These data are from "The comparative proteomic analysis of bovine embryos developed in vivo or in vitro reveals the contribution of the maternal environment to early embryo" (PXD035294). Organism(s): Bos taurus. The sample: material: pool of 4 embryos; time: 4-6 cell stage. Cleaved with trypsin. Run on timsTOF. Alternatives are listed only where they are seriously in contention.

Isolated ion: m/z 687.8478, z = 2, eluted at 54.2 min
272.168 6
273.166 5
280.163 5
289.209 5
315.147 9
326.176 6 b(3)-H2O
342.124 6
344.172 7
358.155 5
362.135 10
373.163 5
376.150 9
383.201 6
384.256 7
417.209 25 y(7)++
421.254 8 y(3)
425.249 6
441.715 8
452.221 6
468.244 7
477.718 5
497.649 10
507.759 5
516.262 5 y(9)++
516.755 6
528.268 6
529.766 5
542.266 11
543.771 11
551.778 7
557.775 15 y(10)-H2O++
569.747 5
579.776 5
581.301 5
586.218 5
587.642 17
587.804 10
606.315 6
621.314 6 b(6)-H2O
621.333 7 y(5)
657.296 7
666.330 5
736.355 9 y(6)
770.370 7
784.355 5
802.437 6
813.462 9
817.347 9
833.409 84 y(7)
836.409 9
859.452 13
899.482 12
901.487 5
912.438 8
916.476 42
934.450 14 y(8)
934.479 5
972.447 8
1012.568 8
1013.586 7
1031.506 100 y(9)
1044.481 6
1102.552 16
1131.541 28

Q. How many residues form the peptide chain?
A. Number of residues: 12.

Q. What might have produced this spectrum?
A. ELTPTPDEAVFR (prob. 99%)

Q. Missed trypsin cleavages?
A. No, none.

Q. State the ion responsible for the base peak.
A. You are looking at y(9) at m/z 1031.506, which corresponds to the last 9 residues (PTPDEAVFR), charge 1+.